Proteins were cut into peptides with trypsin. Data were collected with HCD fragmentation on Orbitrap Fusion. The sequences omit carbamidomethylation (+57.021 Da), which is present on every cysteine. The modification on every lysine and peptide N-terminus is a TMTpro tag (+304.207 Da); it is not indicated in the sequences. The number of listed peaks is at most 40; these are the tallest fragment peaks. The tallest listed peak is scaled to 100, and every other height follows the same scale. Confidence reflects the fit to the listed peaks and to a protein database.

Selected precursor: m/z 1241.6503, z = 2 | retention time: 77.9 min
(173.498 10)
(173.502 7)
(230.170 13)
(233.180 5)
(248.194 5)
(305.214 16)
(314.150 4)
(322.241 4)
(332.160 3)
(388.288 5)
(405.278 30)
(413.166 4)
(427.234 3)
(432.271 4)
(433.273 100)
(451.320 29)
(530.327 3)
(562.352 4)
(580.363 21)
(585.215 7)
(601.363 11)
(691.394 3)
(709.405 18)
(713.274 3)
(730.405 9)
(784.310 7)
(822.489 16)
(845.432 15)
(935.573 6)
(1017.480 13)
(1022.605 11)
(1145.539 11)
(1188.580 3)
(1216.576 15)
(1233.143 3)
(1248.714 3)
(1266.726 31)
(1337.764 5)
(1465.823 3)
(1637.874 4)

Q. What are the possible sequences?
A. QPAEDGDQAPFSLLEEK [confident]

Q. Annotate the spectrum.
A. 305.21 (intact tag); 314.15 (internal PFS-18); 332.16 (internal PFS); 405.28 (a1); 413.17 (internal PAED); 433.27 (b1); 451.32 (y1); 530.33 (b2); 562.35 (y2-18); 580.36 (y2); 585.22 (internal PAEDGD); 601.36 (b3); 691.39 (y3-18); 709.41 (y3); 730.41 (b4); 822.49 (y4); 845.43 (b5); 935.57 (y5); 1017.48 (b7); 1022.61 (y6); 1145.54 (b8); 1188.58 (a9); 1216.58 (b9); 1233.14 (precursor-17(2+)); 1248.71 (y8-18); 1266.73 (y8); 1337.76 (y9); 1465.82 (y10); 1637.87 (y12)

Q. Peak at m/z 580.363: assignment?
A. m/z 580.363, ion y2, the last 2 residues (EK), charge 1+.